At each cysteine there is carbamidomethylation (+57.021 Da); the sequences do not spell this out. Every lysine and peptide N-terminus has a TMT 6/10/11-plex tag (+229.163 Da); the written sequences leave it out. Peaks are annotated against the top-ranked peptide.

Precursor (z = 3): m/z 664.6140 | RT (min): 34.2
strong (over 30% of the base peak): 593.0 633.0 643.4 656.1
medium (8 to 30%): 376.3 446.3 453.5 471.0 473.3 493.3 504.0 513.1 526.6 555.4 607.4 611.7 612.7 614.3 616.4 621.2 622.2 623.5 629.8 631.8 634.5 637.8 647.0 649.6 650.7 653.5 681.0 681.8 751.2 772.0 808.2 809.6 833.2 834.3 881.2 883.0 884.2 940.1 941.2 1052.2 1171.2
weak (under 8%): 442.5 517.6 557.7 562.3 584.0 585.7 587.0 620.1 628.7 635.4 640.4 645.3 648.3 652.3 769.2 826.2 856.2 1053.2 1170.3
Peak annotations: 769.2 y6; 826.2 y7; 883.0 y8; 940.1 y9; 471.0 y9++; 593.0 y11++; 621.2 y12++; 622.2 b4; 1052.2 b8; 526.6 b8++; 555.4 b9++; 881.2 b15++; 620.1 y5-H2O; 517.6 b8-H2O++; 751.2 b5 or y14++; 808.2 b6 or y16++; 941.2 y9 isotope; 1053.2 b8 isotope
Rank 1: M[+15.9949]GGMEGPFGGGMENM[+31.9898]GR (40%); alternatively MGGM[+15.9949]EGPFGGGMENM[+31.9898]GR (30%); alternatively M[+15.9949]GGMEGPFGGGM[+31.9898]ENMGR (15%)
Localization is not certain.

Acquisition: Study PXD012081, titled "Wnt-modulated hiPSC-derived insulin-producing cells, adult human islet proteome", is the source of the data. The sample analysed here came from Homo sapiens. Proteins were subjected to digestion with trypsin. Fragmentation was carried out by CID, with Orbitrap Fusion as the instrument. MS2 resolution: low (0.5 m/z tolerance).